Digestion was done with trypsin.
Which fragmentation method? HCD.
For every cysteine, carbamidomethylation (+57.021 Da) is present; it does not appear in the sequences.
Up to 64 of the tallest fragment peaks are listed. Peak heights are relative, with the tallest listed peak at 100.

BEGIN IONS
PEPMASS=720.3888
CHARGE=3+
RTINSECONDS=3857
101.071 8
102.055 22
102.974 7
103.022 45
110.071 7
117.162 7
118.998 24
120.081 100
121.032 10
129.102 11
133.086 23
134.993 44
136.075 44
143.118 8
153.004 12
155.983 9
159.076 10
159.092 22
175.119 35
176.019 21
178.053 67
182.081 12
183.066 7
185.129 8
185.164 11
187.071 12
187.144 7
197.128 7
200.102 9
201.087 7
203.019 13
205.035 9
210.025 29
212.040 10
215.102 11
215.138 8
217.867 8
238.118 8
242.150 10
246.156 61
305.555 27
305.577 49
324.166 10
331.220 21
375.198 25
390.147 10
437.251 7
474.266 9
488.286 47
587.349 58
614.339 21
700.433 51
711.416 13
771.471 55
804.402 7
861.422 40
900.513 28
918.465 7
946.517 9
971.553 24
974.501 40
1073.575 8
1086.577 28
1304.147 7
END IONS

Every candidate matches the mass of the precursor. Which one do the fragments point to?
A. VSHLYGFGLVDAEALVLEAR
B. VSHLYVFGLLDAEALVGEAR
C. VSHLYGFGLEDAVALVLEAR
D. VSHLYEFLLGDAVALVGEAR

Answer: A
Matches (b and y ions) = 16 for A, 5 for B, 12 for C and 5 for D.

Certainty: firm, 99%
Fragment ions:
mz,ion
102.06,imm E
110.07,imm H
120.08,imm F
136.08,imm Y
159.08,internal DA-CO
175.12,y1
185.13,internal AL
187.07,internal DA
201.09,internal AE
215.10,internal VD
246.16,y2
324.17,b3
375.20,y3
437.25,b4
488.29,y4
587.35,y5
700.43,y6
771.47,y7
804.40,b7
861.42,b8
900.51,y8
946.52,a9
971.55,y9
974.50,b9
1073.58,b10
1086.58,y10